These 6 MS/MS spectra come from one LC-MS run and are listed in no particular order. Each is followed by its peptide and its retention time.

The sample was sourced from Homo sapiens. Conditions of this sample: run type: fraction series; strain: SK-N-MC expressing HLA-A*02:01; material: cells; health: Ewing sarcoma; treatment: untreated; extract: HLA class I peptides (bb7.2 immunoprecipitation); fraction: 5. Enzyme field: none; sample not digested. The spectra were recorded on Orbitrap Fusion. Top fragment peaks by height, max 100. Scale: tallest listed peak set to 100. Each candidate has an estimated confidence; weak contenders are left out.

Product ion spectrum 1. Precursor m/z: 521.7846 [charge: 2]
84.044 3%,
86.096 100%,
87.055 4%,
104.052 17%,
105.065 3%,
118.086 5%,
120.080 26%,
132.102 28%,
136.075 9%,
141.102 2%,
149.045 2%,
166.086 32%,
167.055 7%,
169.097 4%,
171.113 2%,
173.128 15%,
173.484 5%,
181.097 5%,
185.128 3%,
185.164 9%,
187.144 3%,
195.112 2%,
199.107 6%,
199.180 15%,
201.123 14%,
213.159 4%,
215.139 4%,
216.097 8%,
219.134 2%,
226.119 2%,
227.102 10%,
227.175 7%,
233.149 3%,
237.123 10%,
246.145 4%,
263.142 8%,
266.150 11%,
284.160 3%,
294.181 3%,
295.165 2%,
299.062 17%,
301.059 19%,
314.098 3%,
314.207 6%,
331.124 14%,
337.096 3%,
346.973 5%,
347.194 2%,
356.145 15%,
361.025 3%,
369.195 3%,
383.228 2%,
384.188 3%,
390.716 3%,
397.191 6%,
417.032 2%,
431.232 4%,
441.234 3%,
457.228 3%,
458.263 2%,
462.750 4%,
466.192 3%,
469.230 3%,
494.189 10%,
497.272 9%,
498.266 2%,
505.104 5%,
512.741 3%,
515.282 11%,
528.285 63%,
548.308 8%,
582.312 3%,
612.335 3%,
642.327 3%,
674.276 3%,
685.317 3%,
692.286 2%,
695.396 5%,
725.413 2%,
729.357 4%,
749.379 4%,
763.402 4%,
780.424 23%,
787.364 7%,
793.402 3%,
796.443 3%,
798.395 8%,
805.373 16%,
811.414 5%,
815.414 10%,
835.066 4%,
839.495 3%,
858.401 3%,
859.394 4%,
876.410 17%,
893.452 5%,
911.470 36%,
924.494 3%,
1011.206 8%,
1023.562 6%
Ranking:
1) SLISNPPAMI [confident, 99%]
Peak labels:
86.10  imm. L/I
87.06  imm. N
104.05  imm. M
132.10  y1
141.10  internal PA-CO
169.10  internal PA
173.13  a2
195.11  internal PP
201.12  b2
263.14  y2
266.15  internal PPA
314.21  b3
383.23  b4-H2O
397.19  internal PPAM
431.23  y4
497.27  b5-H2O
515.28  b5
528.29  y5
612.34  b6
642.33  y6
729.36  y7
763.40  b8-NH3
780.42  b8
893.45  b9-H2O
911.47  b9
Likely also present: ILPEEITNL, charge 2, m/z 521.30; its peaks: b2 227.18, y2 246.15, y3 347.19, b5 582.31, b6 695.40, b7 796.44, y7 815.41
Eluted at 86.7 min

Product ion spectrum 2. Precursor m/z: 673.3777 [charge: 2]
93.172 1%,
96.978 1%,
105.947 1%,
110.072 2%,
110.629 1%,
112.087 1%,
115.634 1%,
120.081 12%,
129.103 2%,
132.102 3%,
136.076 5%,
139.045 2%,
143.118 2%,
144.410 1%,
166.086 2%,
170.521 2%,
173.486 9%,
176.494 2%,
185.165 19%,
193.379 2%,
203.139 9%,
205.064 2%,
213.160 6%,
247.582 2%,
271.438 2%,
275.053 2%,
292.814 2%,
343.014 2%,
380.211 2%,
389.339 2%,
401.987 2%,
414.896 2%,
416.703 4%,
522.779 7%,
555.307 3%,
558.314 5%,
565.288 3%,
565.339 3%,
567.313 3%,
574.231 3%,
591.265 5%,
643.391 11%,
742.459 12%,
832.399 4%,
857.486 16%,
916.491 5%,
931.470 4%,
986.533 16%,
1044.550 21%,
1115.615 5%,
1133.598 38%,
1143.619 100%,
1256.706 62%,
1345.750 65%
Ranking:
1) VIFEDVGRQVLA [confident, 99%]
Peak labels:
112.09  imm. R-NH3
120.08  imm. F
185.17  a2
203.14  y2
213.16  b2
522.78  b9^2
643.39  y6
742.46  y7
857.49  y8
916.49  b8
986.53  y9
1044.55  b9
1133.60  y10
1143.62  b10
1256.71  b11
1345.75  p
Eluted at 76.9 min

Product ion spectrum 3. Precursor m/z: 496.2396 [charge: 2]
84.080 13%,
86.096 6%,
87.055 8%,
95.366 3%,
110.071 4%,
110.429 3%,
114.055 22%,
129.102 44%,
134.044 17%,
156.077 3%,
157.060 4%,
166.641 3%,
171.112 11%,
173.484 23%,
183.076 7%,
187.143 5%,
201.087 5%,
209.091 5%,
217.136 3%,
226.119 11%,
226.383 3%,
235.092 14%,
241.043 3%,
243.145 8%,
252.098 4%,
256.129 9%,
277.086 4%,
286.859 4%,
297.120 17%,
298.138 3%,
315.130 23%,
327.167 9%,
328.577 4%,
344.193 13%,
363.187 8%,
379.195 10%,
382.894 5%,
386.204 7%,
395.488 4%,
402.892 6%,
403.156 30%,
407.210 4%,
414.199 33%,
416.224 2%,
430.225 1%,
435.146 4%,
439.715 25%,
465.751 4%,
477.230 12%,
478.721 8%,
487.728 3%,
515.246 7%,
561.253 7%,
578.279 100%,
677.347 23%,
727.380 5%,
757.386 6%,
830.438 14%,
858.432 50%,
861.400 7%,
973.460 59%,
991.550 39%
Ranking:
1) [Acetyl]-ASNVTNKTD [confident, 99%]
Peak labels:
84.08  imm. K-NH3
87.06  imm. N
114.06  b1
134.04  y1
183.08  b2-H2O
201.09  b2
235.09  y2
243.15  internal NK
297.12  b3-H2O
315.13  b3
344.19  internal TNK
363.19  y3
379.20  b7^2
386.20  a4
414.20  b4
439.72  y8^2
477.23  y4
487.73  p-NH3^2
515.25  b5
561.25  y5-NH3
578.28  y5
677.35  y6
757.39  b7
830.44  a8
858.43  b8
861.40  y8-NH3
Eluted at 25.9 min

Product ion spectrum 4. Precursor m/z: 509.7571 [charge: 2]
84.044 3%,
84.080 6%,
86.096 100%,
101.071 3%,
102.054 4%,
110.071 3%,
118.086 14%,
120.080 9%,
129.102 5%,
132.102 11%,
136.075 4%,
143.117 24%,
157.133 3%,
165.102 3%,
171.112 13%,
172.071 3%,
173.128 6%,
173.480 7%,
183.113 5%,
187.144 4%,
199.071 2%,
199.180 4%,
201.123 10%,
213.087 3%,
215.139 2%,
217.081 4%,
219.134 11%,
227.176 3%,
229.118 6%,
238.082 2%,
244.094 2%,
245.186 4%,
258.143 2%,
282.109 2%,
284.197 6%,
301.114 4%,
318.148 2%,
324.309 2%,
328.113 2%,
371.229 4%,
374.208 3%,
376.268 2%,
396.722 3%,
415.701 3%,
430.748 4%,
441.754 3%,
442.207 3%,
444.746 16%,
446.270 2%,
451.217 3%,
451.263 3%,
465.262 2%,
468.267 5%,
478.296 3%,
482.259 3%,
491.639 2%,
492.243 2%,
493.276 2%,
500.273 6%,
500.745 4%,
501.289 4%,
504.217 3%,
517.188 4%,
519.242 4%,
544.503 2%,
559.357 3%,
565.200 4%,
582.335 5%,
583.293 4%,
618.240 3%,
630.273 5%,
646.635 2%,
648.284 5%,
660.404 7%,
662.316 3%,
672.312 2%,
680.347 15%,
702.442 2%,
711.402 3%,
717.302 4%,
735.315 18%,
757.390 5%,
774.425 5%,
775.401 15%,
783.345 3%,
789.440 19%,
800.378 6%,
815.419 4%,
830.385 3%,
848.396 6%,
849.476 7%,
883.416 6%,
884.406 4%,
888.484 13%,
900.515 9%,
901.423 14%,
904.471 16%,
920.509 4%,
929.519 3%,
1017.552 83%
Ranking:
1) GIISEGNETV [confident, 99%]
Peak labels:
84.04  imm. E-H2O
86.10  imm. L/I
102.05  imm. E
118.09  y1
143.12  a2
171.11  b2
201.12  y2-H2O
219.13  y2
284.20  b3
301.11  internal EGN
371.23  b4
482.26  b5-H2O
500.27  b5
500.75  p-H2O^2
519.24  y5
630.27  y6-H2O
648.28  y6
717.30  y7-H2O
735.32  y7
783.35  b8-NH3
800.38  b8
830.39  y8-H2O
848.40  y8
883.42  b9-H2O
884.41  b9-NH3
901.42  b9
Eluted at 56.4 min

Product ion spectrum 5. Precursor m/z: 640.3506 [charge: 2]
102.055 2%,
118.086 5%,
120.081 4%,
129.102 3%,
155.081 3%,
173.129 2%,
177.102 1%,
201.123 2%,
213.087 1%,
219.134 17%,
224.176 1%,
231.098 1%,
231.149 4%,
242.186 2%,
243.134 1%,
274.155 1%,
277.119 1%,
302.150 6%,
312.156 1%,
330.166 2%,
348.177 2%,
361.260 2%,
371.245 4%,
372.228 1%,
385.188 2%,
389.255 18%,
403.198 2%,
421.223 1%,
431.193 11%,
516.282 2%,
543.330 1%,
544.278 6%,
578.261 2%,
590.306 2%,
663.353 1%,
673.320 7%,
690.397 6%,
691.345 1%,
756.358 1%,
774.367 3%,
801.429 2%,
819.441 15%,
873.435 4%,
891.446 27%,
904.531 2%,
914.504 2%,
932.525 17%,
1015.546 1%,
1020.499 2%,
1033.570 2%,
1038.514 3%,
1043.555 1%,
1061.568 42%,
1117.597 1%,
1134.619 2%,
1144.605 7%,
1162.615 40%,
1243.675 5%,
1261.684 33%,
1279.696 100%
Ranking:
1) KLFPGFEIETV [confident, 99%]
Peak labels:
102.06  imm. E
118.09  y1
120.08  imm. F
155.08  internal PG
201.12  y2-H2O
213.09  internal ET-H2O
219.13  y2
224.18  b2-H2O
231.10  internal ET
242.19  b2
243.13  internal EI
277.12  internal FE
302.15  internal FPG
330.17  y3-H2O
348.18  y3
361.26  a3
371.25  b3-H2O
372.23  b3-NH3
389.26  b3
431.19  internal PGFE
543.33  b5
544.28  internal PGFEI
590.31  y5
673.32  internal PGFEIE
690.40  b6
801.43  b7-H2O
819.44  b7
873.44  y8-H2O
891.45  y8
904.53  a8
932.53  b8
1020.50  y9-H2O
1033.57  a9
1038.51  y9
1043.56  b9-H2O
1061.57  b9
1134.62  a10
1144.61  b10-H2O
1162.62  b10
1279.70  p
Eluted at 90.0 min

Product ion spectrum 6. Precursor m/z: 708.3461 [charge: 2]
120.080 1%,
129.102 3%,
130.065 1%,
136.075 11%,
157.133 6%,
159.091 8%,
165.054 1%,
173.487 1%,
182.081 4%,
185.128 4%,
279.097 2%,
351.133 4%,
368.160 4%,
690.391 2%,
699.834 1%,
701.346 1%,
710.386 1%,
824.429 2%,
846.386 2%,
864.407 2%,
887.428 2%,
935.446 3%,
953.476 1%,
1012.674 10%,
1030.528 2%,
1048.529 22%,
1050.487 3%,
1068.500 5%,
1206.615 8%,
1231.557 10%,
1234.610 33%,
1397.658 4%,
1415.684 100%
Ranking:
1) ALYDENTKLWY [confident, 99%]
Peak labels:
136.08  imm. Y
157.13  a2
159.09  imm. W
182.08  y1
185.13  b2
279.10  internal YD
368.16  y2
699.83  p-NH3^2
710.39  y5
824.43  y6
935.45  b8
953.48  y7
1030.53  b9-H2O
1048.53  b9
1050.49  y8-H2O
1068.50  y8
1206.62  a10
1231.56  y9
1234.61  b10
1415.68  p
Eluted at 76.5 min